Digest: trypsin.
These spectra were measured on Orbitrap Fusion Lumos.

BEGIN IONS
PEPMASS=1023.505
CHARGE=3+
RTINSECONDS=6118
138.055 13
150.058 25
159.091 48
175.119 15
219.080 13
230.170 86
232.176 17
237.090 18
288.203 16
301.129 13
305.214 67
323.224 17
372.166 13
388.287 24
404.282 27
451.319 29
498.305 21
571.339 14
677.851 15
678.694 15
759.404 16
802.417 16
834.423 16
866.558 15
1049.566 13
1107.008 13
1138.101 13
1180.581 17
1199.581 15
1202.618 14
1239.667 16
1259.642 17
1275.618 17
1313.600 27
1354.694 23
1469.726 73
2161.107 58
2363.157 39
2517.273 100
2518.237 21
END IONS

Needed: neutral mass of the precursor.
3067.493 Da = 3 × (m/z − 1.00728).

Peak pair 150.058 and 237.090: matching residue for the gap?
That is a gap of 87.032, so it matches serine (S) (residue mass 87.032).

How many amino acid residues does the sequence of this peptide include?
18 amino acid residues.

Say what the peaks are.
  150.06 y1
  159.09 imm(W)
  219.08 y2-H2O
  237.09 y2
  305.21 cleaved tag
  372.17 internal NWA
  498.31 b3²⁺
  677.85 b6²⁺
  866.56 b2
  1138.10 b11²⁺
  1202.62 b12²⁺
  1239.67 b5
  1259.64 b13²⁺
  1354.69 b6
  1469.73 b7

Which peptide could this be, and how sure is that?
(tmtpro)-K(tmtpro)EEEDDDMK(tmtpro)ELENWAGSM 0.99

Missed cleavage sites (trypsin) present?
n = 2; after K1 and K9.

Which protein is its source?
Charged multivesicular body protein 4b (Chmp4b, Q9D8B3), residues 207 to 224.